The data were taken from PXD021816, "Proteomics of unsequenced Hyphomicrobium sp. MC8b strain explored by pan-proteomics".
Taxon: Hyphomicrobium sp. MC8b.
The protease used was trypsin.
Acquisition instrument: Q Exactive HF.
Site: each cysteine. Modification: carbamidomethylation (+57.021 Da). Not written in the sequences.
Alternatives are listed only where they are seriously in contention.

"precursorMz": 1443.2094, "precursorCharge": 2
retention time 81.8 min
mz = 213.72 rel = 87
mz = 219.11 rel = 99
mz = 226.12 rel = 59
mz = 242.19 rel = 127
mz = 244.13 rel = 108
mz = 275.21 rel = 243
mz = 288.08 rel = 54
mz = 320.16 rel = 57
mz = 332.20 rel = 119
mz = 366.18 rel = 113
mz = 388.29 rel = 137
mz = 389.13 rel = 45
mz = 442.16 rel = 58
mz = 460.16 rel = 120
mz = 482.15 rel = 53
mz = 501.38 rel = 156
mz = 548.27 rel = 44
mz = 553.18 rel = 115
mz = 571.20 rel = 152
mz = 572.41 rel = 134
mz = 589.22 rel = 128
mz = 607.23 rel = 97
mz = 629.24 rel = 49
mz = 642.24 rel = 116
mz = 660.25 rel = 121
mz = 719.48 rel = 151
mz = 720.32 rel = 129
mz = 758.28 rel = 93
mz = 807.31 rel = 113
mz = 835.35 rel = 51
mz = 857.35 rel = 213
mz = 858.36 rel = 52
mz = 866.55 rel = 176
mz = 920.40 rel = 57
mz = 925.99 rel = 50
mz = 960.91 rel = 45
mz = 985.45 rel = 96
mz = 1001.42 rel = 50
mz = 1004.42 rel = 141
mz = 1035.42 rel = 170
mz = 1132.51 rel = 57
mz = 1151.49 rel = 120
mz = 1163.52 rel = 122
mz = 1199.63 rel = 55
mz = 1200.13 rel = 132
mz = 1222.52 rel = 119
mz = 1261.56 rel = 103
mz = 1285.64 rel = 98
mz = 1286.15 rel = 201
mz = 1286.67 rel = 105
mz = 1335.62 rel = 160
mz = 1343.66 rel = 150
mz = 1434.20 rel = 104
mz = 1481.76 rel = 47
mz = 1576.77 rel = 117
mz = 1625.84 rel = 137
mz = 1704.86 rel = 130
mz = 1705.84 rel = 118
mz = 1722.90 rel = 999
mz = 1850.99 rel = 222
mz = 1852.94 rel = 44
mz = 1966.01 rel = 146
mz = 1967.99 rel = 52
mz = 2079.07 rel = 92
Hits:
- AEN[+0.9840]GDTAFLDKPGSEEEEVFFALLKK (confidence 0.90)
Monoisotopic mass: 2884.4018 Da; Mass error: +0.8 ppm; Explained intensity: 69%; Bond coverage: 17 of 25; From protein: Adenosylhomocysteinase (ahcY, A0A1I7MV39); Residues whose order the peaks leave open: A1-N3, G4-D5, G13-S14
Fragment ions: 1722.90 [y15] | 275.21 [y2] | 1850.99 [y16] | 1286.15 [y23++ isotope] | 866.55 [y7] | 1035.42 [b10] | 501.38 [y4] | 571.20 [b6-H2O] | 719.48 [y6] | 1966.01 [y17] | 1625.84 [y14] | 388.29 [y3] | 572.41 [y5] | 1200.13 [y21++ isotope] | 1704.86 [y15-H2O] | 589.22 [b6] | 242.19 [int. LK] | 1163.52 [b11] | 660.25 [b7] | 332.20 [int. AFL] | 1705.84 [y15-NH3] | 642.24 [b7-H2O] | 366.18 [int. FFA] | 807.31 [b8] | 244.13 [int. DK] | 1434.20 [parent-H2O++] | 219.11 [int. AF] | 1285.64 [y23++] | 2079.07 [y18] | 920.40 [b9] | 320.16 [int. TAF] | 1199.63 [y21++] | 288.08 [int. N[+0.9840]GD] | 925.99 [y16++] | 1001.42 [b19-H2O++] | 629.24 [int. PGSEEE] | 1481.76 [y12] | 960.91 [b18++] | 389.13 [int. N[+0.9840]GDT]